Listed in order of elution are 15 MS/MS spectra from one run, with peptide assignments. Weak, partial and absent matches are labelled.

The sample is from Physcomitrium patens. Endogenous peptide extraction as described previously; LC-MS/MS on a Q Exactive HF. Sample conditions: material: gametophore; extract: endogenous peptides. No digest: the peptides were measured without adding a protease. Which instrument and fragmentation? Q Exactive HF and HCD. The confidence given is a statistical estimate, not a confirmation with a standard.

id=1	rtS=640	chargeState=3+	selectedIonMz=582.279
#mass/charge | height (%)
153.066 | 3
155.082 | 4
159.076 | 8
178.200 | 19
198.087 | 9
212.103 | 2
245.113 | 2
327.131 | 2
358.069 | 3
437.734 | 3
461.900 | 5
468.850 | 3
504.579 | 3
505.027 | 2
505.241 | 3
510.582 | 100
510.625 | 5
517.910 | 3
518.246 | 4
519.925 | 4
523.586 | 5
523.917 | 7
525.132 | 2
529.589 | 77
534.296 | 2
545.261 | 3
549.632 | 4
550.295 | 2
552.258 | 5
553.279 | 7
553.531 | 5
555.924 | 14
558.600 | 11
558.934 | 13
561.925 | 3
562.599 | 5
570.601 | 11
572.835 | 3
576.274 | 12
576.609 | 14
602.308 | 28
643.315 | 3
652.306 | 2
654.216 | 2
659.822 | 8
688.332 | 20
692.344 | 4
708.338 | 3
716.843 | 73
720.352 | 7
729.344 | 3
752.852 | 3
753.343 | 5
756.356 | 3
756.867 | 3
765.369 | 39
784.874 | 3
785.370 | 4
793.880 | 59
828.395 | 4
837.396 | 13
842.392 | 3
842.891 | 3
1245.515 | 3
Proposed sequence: ASGPGGDGAERTARKADE (prob. 0.90)
Peak identities: y15+++ at 510.582, y16+++ at 529.589, y14++ at 716.843, y16++ at 793.880, y15++ at 765.369, y11++ at 602.308, y13++ at 688.332, p-NH3+++ at 576.609, y17++ at 837.396, y17+++ M+1 at 558.934, p-H2O+++ at 576.274, y17+++ at 558.600, b3-H2O at 198.087, b2 at 159.076, y12++ at 659.822, int. GP at 155.082, y16-NH3++ at 785.370, y17-H2O++ at 828.395, y16-H2O++ at 784.874, int. GPG at 212.103, int. PGGD at 327.131

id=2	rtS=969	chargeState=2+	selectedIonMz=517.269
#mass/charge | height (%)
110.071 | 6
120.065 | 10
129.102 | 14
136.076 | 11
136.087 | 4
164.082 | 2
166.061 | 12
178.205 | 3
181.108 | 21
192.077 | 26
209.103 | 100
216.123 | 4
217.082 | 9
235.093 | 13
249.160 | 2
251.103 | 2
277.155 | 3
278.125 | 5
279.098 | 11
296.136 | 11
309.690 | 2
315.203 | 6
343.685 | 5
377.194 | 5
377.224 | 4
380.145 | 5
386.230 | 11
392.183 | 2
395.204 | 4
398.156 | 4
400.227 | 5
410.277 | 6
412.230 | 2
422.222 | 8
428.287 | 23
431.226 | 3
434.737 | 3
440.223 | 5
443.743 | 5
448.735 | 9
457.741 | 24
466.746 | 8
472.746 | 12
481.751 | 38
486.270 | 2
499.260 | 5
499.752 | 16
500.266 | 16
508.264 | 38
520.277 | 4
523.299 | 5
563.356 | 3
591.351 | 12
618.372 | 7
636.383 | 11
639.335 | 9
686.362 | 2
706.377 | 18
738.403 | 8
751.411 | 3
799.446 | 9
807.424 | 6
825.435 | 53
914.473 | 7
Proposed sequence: AHSVKIYDT (prob. 0.99)
Peak identities: b2 at 209.103, y7 at 825.435, p-H2O++ at 508.264, y8++ at 481.751, b8++ at 457.741, int. SVKI at 428.287, a2 at 181.108, y2 at 235.093, y8-H2O++ at 472.746, b6 at 636.383, immonium Y at 136.076, int. YD at 279.098, b3 at 296.136, y1 at 120.065, y2-H2O at 217.082, y5 at 639.335, b8-H2O++ at 448.735, b7 at 799.446, y6 at 738.403, b6-H2O at 618.372, b8 at 914.473, int. SVK at 315.203, y7-H2O at 807.424, immonium H at 110.071, b3-H2O at 278.125, b4-H2O at 377.194, b7++ at 400.227, b5 at 523.299, y3-H2O at 380.145, b4 at 395.204, int. KIYD at 520.277, y3 at 398.156, int. IY at 277.155, int. IY-CO at 249.160, b6-H2O++ at 309.690, int. YD-CO at 251.103, int. IYD at 392.183

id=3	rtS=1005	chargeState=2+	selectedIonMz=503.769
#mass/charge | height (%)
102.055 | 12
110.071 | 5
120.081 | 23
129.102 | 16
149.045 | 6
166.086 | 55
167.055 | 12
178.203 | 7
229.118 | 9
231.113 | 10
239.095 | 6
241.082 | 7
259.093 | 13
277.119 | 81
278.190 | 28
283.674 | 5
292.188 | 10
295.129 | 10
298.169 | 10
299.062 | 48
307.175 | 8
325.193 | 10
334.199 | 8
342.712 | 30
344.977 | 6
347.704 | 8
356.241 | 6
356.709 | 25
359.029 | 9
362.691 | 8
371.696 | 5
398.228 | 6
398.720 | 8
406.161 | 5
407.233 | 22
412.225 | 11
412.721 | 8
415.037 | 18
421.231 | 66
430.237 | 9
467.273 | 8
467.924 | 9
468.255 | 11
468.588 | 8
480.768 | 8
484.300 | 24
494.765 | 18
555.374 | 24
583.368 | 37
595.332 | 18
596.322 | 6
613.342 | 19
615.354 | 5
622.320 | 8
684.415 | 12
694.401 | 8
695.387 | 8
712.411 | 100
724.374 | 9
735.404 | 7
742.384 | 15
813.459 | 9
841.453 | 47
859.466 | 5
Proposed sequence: RKAQVEEF (prob. 0.80)
Peak identities: b6 at 712.411, y2-H2O at 277.119, b7++ at 421.231, y1 at 166.086, b7 at 841.453, b5 at 583.368, b6++ at 356.709, b4 at 484.300, a5 at 555.374, immonium F at 120.081, p-H2O++ at 494.765, int. EE at 259.093, a6 at 684.415, immonium E at 102.055, b7-H2O++ at 412.225, b5++ at 292.188, y2 at 295.129, a7 at 813.459, int. VE at 229.118, b4-NH3 at 467.273, b6-H2O++ at 347.704, b6-H2O at 694.401, b6-NH3 at 695.387, b7-NH3++ at 412.721, int. EE-H2O at 241.082, b3 at 356.241, b5-NH3++ at 283.674, y3-H2O at 406.161

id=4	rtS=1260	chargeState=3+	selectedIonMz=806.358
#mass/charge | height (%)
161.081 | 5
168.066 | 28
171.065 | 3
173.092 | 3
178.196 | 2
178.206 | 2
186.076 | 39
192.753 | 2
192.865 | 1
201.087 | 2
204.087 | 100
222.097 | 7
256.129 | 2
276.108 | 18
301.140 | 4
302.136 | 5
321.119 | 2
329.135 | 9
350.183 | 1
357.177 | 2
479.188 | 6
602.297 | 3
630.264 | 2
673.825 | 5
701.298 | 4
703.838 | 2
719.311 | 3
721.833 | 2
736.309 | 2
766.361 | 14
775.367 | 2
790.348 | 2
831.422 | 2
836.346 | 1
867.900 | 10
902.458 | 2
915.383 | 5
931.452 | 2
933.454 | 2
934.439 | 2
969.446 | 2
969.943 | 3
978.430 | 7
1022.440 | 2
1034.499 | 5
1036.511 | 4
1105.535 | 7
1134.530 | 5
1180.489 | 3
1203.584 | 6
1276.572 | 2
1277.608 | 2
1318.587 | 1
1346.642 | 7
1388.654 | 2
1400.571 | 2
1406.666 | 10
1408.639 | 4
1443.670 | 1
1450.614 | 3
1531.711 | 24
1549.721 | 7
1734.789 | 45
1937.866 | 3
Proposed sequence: ATTTNVGTAEAGYSDPATTHHEEG (prob. 0.90)
Peak identities: y9 at 978.430, y18++ at 915.383, y11 at 1180.489, b2 at 173.092, y13 at 1400.571, b3-H2O at 256.129, y14++ at 736.309, b4-H2O at 357.177, y16++ at 836.346

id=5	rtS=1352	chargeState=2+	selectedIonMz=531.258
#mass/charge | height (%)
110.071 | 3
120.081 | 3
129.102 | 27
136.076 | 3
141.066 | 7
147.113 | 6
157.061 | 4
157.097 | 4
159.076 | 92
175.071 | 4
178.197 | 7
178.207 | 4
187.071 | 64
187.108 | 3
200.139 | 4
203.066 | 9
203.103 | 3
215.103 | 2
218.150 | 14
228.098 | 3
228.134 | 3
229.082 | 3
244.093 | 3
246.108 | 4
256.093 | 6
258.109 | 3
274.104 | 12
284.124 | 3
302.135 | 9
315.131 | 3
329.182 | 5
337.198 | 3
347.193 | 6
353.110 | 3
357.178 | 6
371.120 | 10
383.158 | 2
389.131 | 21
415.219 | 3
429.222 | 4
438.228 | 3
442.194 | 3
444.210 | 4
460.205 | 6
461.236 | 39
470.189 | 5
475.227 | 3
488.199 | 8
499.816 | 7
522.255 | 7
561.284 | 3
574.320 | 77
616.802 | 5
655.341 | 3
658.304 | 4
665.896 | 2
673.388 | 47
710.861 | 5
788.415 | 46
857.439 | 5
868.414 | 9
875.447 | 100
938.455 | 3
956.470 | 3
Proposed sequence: DASDVINEAK (prob. 0.99)
Peak identities: y8 at 875.447, a2 at 159.076, y5 at 574.320, b2 at 187.071, y6 at 673.388, y7 at 788.415, y4 at 461.236, y1-H2O at 129.102, b4 at 389.131, y2 at 218.150, b3 at 274.104, b4-H2O at 371.120, int. SD at 203.066, int. SDV at 302.135, b5 at 488.199, p-H2O++ at 522.255, b3-H2O at 256.093, y1 at 147.113, int. INE at 357.178, a5 at 460.205, y3 at 347.193, y3-H2O at 329.182, b5-H2O at 470.189, y8-H2O at 857.439, int. SD-CO at 175.071, y8-H2O++ at 429.222, y4-NH3 at 444.210, y2-H2O at 200.139, a3 at 246.108, int. IN at 228.134, int. NE at 244.093, int. NEA at 315.131, y8++ at 438.228, int. DV-CO at 187.108, int. SDV-H2O at 284.124, y6++ at 337.198, int. SDVI at 415.219, int. DV at 215.103

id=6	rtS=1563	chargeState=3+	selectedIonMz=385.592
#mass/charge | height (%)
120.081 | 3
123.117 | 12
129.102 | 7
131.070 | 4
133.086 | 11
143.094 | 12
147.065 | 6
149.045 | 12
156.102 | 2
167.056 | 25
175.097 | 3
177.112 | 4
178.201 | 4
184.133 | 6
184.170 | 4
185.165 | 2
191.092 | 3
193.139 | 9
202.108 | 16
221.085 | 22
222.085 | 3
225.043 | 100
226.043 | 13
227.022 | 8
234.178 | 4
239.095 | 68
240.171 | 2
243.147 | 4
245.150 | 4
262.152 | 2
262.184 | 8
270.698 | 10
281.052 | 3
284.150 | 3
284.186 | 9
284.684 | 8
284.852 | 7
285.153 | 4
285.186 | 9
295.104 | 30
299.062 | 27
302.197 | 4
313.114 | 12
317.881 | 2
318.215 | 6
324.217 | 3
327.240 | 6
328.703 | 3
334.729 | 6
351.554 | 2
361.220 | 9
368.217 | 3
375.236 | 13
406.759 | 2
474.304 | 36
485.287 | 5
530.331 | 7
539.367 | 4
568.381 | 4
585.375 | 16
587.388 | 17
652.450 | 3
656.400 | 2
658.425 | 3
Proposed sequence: KKTPLIVSRI (prob. 0.90)
Peak identities: y4 at 474.304, y5 at 587.388, y3 at 375.236, b2++ at 129.102, b5 at 568.381, b2-NH3 at 240.171

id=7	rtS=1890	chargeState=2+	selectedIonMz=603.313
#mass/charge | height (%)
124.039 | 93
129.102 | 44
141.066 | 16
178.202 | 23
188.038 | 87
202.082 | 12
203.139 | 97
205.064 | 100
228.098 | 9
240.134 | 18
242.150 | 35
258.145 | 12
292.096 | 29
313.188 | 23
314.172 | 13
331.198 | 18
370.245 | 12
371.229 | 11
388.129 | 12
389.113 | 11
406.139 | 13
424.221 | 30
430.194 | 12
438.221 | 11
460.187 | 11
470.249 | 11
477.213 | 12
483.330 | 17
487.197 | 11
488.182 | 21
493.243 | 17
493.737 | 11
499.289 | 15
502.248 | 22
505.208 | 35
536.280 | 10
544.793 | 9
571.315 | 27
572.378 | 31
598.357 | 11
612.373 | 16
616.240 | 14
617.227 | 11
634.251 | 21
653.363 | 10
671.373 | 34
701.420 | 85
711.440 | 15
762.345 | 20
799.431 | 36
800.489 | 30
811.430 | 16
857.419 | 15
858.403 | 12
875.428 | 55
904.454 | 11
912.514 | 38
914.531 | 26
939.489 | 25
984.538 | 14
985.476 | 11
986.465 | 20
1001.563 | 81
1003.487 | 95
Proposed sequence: GM[+15.9949]SNVEKIQLA (prob. 0.99)
Peak identities: b2 at 205.064, y2 at 203.139, b9 at 1003.487, y6 at 701.420, y9 at 1001.563, b8 at 875.428, int. IQ at 242.150, b5 at 505.208, y5 at 572.378, y7 at 800.489, b3 at 292.096, p-CH4SO++ at 571.315, y8 at 914.531, b9-CH4SO at 939.489, y3-H2O at 313.188, b9++ at 502.248, b6 at 634.251, b5-NH3 at 488.182, b9-NH3 at 986.465, b7 at 762.345, int. EK-H2O at 240.134, y3 at 331.198, int. KIQL at 483.330, b9-H2O++ at 493.243, b8-CH4SO at 811.430, b2-CH4SO at 141.066, int. EKIQ at 499.289, b8-H2O at 857.419, y9-NH3 at 984.538, b6-H2O at 616.240, b4 at 406.139, y3-NH3 at 314.172, a5 at 477.213, b8-NH3 at 858.403, int. KIQ at 370.245, b4-H2O at 388.129, int. EK at 258.145, int. SN at 202.082, int. SNVE at 430.194, b9-NH3++ at 493.737, b4-NH3 at 389.113, b5-H2O at 487.197, b9-H2O at 985.476, b8++ at 438.221, int. EKI at 371.229, b6-NH3 at 617.227, b3-CH4SO at 228.098

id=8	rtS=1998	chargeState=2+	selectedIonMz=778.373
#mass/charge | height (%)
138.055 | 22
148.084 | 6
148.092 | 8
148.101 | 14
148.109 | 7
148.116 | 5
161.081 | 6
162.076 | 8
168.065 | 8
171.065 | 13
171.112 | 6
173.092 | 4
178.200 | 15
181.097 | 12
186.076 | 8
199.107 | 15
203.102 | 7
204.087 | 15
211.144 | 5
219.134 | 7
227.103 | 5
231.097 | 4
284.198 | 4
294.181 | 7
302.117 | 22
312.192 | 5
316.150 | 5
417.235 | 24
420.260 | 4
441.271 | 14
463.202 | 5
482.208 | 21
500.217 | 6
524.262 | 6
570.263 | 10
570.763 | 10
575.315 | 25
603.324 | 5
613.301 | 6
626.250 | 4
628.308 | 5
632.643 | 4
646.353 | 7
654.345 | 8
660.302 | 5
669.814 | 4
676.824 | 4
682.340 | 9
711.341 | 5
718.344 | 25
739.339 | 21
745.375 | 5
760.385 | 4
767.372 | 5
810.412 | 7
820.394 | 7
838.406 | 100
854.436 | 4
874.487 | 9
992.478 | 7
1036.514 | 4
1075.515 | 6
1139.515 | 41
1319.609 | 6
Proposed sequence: ASSGEGHLVPGM[+15.9949]PTIS (prob. 0.90)
Peak identities: b9 at 838.406, b12 at 1139.515, y7 at 718.344, y4 at 417.235, int. PGM[+15.9949] at 302.117, b8 at 739.339, b12++ M+1 at 570.763, b12++ at 570.263, y7-CH4SO at 654.345, y2 at 219.134, b9-H2O at 820.394, a9 at 810.412, int. PTI-H2O at 294.181, b11 at 992.478, int. PGM[+15.9949]PTI at 613.301, b12-CH4SO at 1075.515, int. PGM[+15.9949]PT at 500.217, b14-H2O at 1319.609, b14-H2O++ at 660.302, a8 at 711.341, int. PTI at 312.192, b7 at 626.250

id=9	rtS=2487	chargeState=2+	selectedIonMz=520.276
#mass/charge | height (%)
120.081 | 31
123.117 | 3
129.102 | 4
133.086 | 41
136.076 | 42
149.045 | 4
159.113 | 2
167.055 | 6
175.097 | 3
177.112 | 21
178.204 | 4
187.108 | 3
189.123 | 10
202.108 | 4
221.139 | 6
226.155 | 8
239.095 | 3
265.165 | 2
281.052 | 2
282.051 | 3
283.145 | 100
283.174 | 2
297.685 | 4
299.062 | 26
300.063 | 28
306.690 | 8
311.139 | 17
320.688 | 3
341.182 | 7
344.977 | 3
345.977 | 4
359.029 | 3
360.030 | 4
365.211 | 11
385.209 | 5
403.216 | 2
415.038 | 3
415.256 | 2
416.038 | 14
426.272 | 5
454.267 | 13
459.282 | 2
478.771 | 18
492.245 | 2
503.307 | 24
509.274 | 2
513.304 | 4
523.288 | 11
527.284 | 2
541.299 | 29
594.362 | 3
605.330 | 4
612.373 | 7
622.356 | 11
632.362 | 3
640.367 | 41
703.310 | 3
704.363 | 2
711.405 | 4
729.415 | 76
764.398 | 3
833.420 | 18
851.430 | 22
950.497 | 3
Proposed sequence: FYPKDISVA (prob. 0.90)
Peak identities: a2 at 283.145, y7 at 729.415, immonium Y at 136.076, int. PKDISV at 640.367, immonium F at 120.081, int. PKDIS at 541.299, b7 at 851.430, b7-H2O at 833.420, b2 at 311.139, int. PKDI at 454.267, y7++ at 365.211, y2 at 189.123, int. PK at 226.155, int. PKD at 341.182, y7-H2O at 711.405, b8 at 950.497, int. SV at 187.108, b6 at 764.398, y6 at 632.362, int. SV-CO at 159.113

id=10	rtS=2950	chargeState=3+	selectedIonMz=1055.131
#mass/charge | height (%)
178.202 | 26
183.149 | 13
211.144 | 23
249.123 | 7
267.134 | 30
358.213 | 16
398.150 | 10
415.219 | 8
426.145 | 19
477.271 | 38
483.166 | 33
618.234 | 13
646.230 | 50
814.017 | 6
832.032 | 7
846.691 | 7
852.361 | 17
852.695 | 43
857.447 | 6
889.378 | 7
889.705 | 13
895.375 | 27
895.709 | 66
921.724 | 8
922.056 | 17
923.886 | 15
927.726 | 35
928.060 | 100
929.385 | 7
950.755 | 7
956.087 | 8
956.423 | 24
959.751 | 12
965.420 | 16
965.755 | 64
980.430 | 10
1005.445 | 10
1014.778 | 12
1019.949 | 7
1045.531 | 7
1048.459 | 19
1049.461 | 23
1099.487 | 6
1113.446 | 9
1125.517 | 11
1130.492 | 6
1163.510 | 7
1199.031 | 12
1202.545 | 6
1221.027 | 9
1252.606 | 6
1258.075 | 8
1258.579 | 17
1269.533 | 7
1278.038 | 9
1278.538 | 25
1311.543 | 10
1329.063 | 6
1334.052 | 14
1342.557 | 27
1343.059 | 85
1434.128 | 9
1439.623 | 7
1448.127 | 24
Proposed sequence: none found

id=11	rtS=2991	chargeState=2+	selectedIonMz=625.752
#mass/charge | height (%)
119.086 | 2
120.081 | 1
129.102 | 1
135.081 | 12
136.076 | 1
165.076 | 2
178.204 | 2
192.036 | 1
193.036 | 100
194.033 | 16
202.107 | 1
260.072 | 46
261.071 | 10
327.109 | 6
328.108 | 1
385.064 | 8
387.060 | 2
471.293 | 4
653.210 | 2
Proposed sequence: unidentified

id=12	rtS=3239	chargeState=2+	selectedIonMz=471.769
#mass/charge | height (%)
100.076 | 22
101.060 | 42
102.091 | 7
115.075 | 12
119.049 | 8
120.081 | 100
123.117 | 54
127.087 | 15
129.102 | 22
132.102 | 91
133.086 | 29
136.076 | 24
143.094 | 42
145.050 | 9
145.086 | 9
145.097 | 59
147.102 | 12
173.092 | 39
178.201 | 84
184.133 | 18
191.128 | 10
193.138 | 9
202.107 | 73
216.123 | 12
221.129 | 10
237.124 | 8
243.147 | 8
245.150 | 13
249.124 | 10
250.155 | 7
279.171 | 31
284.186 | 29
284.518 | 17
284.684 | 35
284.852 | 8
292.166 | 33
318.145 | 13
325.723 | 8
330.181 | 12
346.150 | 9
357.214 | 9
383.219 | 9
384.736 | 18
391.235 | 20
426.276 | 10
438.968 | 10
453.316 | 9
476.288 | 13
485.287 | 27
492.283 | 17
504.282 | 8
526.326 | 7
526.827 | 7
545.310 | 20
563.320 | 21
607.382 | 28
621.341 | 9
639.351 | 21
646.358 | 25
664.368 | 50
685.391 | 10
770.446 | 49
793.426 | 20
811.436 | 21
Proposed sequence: ATYKVTFL (prob. 0.90)
Peak identities: immonium F at 120.081, y1 at 132.102, a2 at 145.097, b6 at 664.368, y6 at 770.446, b2 at 173.092, y2 at 279.171, y5 at 607.382, b6-H2O at 646.358, immonium Y at 136.076, b7 at 811.436, b5 at 563.320, b5-H2O at 545.310, int. YKV at 391.235, b7-H2O at 793.426, int. TYKV at 492.283, b3-H2O at 318.145, int. KVTF at 476.288

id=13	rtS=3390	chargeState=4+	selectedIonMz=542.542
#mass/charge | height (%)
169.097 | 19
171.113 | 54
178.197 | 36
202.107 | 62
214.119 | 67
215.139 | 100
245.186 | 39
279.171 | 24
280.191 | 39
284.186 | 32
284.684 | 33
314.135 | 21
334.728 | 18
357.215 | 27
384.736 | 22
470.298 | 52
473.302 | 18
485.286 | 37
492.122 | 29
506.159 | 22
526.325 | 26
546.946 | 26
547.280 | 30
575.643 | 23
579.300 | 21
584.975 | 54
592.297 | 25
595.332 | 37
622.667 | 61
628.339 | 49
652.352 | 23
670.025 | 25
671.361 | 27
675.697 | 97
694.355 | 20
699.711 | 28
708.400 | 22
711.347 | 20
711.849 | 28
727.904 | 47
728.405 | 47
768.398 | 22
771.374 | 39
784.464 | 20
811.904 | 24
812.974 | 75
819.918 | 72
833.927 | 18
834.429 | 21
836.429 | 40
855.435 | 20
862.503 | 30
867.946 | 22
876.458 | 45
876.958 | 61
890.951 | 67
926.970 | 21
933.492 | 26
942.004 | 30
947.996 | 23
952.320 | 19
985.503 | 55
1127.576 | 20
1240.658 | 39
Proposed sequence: no reliable match

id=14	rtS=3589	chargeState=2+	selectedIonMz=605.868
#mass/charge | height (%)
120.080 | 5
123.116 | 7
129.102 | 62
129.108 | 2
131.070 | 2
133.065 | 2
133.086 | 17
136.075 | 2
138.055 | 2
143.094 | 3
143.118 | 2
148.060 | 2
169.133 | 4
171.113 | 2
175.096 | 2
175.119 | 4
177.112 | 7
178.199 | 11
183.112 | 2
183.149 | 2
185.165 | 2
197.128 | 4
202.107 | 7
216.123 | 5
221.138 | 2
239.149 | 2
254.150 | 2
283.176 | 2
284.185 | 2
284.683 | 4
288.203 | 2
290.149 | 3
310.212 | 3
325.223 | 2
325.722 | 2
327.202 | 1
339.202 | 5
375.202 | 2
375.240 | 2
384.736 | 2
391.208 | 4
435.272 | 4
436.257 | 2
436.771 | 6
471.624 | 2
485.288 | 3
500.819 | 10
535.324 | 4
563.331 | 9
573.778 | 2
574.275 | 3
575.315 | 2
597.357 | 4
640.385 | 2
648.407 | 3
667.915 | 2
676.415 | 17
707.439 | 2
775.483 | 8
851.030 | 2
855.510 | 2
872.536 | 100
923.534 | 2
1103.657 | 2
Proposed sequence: [-17.0265]-QVKPVIQFIR (prob. 0.50); [-17.0265]-QVKPVLQFIR (prob. 0.50)
Peak identities under the best match: y7 at 872.536, y5 at 676.415, y8++ at 500.819, y4 at 563.331, y6 at 775.483, y7++ at 436.771, b3 at 339.202, immonium F at 120.080, int. PV-CO at 169.133, p-NH3++ at 597.357, b5 at 535.324, y3 at 435.272, int. PV at 197.128, y1 at 175.119, int. PVI at 310.212, b6 at 648.407, b4 at 436.257, a2 at 183.112, b8 at 923.534, y7-NH3 at 855.510, int. VKP at 325.223, y2 at 288.203

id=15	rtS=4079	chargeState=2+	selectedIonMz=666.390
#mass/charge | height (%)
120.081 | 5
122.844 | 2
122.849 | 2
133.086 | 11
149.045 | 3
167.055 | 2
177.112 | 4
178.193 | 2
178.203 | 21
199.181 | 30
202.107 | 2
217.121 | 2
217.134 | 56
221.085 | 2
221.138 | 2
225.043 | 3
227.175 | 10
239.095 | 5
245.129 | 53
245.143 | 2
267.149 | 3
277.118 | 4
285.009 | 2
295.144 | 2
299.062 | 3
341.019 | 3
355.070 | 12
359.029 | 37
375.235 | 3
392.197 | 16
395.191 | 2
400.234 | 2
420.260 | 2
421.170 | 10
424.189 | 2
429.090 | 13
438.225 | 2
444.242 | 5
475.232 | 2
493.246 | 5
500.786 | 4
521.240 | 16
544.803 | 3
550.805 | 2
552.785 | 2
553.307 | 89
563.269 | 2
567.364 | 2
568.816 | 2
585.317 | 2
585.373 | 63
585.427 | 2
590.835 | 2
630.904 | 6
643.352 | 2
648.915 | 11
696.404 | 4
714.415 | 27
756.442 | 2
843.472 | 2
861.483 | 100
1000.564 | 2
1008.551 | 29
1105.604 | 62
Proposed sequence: LIPFFEPIRLS (prob. 0.98)
Peak identities: y7 at 861.483, y9++ at 553.307, y5 at 585.373, y9 at 1105.604, int. PF-CO at 217.134, int. PF at 245.129, a2 at 199.181, y8 at 1008.551, y6 at 714.415, int. PFF at 392.197, int. PFFE at 521.240, b2 at 227.175, immonium F at 120.081, int. FE at 277.118, y6-H2O at 696.404, int. FF-CO at 267.149, y3 at 375.235, y7-H2O at 843.472, int. FF at 295.144, y5-H2O at 567.364, int. FFE at 424.189